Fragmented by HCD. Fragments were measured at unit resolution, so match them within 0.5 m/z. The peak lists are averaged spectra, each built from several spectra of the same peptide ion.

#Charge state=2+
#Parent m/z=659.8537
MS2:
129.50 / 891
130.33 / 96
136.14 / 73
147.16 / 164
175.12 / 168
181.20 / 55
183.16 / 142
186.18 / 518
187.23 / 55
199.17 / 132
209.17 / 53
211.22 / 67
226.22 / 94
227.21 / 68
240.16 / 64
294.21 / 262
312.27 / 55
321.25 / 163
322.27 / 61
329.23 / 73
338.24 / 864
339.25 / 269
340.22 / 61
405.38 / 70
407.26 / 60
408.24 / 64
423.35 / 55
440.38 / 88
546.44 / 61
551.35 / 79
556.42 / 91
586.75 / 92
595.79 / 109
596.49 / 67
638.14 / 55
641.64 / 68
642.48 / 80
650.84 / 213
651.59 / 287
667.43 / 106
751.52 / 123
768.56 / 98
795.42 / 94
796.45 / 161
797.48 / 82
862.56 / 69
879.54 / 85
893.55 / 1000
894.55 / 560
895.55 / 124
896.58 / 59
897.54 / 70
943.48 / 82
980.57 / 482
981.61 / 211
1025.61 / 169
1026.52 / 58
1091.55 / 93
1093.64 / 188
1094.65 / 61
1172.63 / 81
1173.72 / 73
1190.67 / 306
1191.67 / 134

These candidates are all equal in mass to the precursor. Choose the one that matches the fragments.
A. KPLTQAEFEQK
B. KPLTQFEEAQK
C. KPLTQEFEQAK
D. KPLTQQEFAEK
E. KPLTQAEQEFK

E

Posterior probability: 99%
Annotated peaks: {"147.16": "y1", "294.21": "y2", "751.52": "y6", "980.57": "y8", "1093.64": "y9", "1190.67": "y10", "595.79": "y10^2+", "226.22": "b2", "440.38": "b4", "768.56": "b7", "896.58": "b8", "1025.61": "b9", "1172.63": "b10", "405.38": "y3-H2O", "862.56": "y7-NH3", "209.17": "b2-NH3", "321.25": "b3-H2O", "879.54": "y7 or b8-NH3", "650.84": "parent-H2O^2+", "981.61": "y8 isotope", "1026.52": "b9 isotope", "1094.65": "y9 isotope", "1191.67": "y10 isotope"}